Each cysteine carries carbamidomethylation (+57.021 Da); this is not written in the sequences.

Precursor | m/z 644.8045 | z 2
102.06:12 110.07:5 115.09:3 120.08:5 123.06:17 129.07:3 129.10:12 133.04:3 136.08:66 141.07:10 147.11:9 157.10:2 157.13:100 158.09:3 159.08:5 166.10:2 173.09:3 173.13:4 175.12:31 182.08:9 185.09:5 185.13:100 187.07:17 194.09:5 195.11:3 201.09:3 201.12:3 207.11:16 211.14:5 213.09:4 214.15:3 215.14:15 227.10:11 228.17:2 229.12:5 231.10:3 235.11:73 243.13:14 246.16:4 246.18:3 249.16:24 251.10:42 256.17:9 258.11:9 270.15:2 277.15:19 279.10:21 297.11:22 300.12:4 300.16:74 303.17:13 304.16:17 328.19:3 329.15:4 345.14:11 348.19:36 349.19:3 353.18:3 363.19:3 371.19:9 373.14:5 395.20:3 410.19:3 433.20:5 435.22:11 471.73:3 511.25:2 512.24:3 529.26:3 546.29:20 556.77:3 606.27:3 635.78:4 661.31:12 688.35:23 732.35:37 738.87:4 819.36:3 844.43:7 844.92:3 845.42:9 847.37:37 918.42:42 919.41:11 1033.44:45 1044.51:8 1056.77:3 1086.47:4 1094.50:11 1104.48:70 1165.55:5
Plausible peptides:
1. ALADADADLEER: very high
Mods: none; Chemical formula: C52H85N15O23; Calculated mass: 1287.5943 Da; Precursor mass error: +0.1 ppm; From protein: Charged multivesicular body protein 2a (CHMP2A, O43633); Protein positions: 204-215; Protein's organism: Homo sapiens
Annotation:
b2+ 185.13
a2+ 157.13
int. LAD 300.16
y10+ 1104.48
y9+ 1033.44
y8+ 918.42
y6+ 732.35
y7+ 847.37
y1+ 175.12
y4+ 546.29
y2+ 304.16
int. AD 187.07
int. LE-CO 215.14
int. LE 243.13
imm E 102.06
y5+ 661.31
int. ADA 258.11
b3+ 256.17
b4+ 371.19
int. AD-CO 159.08
y3+ 433.20
int. DL 229.12
int. ADAD 373.14
y10-H2O+ 1086.47
y4-NH3+ 529.26
int. DL-CO 201.12
y1-NH3+ 158.09
b4-H2O+ 353.18
a3+ 228.17

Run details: The sample under study is from Homo sapiens. Sample conditions: material: colorectal tissue, microdissected cells (FFPE); clinical group: normal mucosa. Fragment ions were generated by HCD.